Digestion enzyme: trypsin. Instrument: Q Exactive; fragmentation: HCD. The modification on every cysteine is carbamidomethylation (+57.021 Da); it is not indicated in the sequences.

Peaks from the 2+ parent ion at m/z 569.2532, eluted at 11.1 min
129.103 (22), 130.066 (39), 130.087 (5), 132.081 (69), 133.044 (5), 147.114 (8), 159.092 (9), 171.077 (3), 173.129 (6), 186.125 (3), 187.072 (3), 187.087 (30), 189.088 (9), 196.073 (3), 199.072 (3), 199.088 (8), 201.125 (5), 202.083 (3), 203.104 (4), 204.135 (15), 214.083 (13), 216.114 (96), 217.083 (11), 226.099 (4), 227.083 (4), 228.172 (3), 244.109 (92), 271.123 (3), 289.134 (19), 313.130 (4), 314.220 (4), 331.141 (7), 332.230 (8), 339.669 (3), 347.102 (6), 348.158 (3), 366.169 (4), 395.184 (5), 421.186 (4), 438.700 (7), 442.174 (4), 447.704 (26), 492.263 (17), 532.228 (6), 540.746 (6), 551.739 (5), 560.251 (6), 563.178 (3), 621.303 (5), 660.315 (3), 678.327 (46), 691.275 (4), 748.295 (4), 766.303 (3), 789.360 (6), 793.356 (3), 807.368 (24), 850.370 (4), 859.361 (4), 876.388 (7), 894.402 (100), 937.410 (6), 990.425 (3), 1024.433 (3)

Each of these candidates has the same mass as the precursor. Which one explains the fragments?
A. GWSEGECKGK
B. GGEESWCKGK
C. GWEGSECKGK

Which one? A, GWSEGECKGK. Compare the matched b and y ions: 13 for A, 9 for B and 9 for C.

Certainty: 99%
Peak identities:
- y1, 147.11
- y2, 204.14
- y3, 332.23
- y4, 492.26
- y5, 621.30
- y6, 678.33
- y6^2+, 339.67
- y7, 807.37
- y8, 894.40
- y8^2+, 447.70
- y9^2+, 540.75
- b2, 244.11
- b3, 331.14
- y1-H2O, 129.10
- y1-NH3, 130.09
- y2-H2O, 186.13
- y3-H2O, 314.22
- y6-H2O, 660.32
- y7-H2O, 789.36
- y7-H2O^2+, 395.18
- y8-H2O, 876.39
- y8-H2O^2+, 438.70
- y9-NH3^2+, 532.23
- b2-H2O, 226.10
- b3-H2O, 313.13
- b4-H2O, 442.17
- a2, 216.11
- parent-H2O^2+, 560.25
- EG internal, 187.07
- SE-CO internal, 189.09
- SE-H2O internal, 199.07
- SE internal, 217.08
- CK internal, 289.13
- GEC internal, 347.10
- immonium C(cam), 133.04
- immonium W, 159.09